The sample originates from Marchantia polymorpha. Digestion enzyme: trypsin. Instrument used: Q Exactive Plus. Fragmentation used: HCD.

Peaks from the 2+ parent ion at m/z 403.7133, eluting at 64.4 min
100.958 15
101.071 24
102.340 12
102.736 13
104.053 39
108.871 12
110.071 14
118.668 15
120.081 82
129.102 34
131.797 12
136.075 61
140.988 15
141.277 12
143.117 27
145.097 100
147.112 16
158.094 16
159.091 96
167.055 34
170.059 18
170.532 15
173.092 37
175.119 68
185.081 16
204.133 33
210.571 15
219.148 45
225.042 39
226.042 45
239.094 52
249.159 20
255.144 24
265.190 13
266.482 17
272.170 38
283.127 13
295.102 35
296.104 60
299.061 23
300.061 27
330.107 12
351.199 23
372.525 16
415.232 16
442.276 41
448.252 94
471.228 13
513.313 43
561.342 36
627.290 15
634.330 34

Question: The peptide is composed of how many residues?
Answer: The peptide has 7 residues.

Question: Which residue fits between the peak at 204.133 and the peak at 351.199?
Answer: Delta = 147.066; match: phenylalanine (F) (residue mass 147.068).

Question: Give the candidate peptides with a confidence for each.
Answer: TAWPFGK [95%]

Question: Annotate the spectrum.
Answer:
m/z 147.112: y1
m/z 204.133: y2
m/z 351.199: y3
m/z 448.252: y4
m/z 634.330: y5
m/z 173.092: b2
m/z 129.102: y1-H2O
m/z 145.097: a2
m/z 120.081: imm F
m/z 159.091: imm W